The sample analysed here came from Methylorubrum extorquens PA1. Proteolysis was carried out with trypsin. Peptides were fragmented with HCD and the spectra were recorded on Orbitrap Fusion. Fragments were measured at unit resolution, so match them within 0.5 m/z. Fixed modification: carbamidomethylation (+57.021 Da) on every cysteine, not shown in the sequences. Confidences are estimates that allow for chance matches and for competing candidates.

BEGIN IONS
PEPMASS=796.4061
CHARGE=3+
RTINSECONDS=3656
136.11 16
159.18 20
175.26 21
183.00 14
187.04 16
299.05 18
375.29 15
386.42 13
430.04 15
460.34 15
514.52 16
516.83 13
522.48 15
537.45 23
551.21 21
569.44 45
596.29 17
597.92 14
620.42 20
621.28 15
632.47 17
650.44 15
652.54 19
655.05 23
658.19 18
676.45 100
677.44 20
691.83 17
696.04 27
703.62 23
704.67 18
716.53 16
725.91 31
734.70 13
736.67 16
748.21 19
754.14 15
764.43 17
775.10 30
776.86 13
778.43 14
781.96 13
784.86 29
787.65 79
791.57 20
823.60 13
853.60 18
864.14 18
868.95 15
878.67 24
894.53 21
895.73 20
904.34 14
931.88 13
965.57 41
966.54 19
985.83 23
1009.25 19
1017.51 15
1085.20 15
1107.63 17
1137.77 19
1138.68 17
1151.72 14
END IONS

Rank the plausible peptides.
VLTHAQLMNEVSVSSDPQYLR
Confidence in the match: 0.99

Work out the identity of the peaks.
y1+ = 175.26, y5+ = 676.45, y6+ = 791.57, y7+ = 878.67, y8+ = 965.57, y10+ = 1151.72, y19+++ = 725.91, b5+ = 522.48, b6+ = 650.44, b8+ = 894.53, b10+ = 1137.77, b10++ = 569.44, b6-H2O+ = 632.47, immonium Y = 136.11, y5+ isotope = 677.44, y8+ isotope = 966.54, b10+ isotope = 1138.68

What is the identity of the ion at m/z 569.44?
The peak at m/z 569.44 is assigned to b10++, which represents the first 10 residues (VLTHAQLMNE), charge 2+.

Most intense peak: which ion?
What appears at m/z 676.45 is y5+, namely the last 5 residues (PQYLR), charge 1+.

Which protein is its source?
Response regulator transcription factor (KEC54_01000, A0AAX3WFP2), residues 172 to 192; the same sequence is also encoded elsewhere (other genes: 1).

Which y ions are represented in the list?
y1, y5, y6, y7, y8, y10 and y19.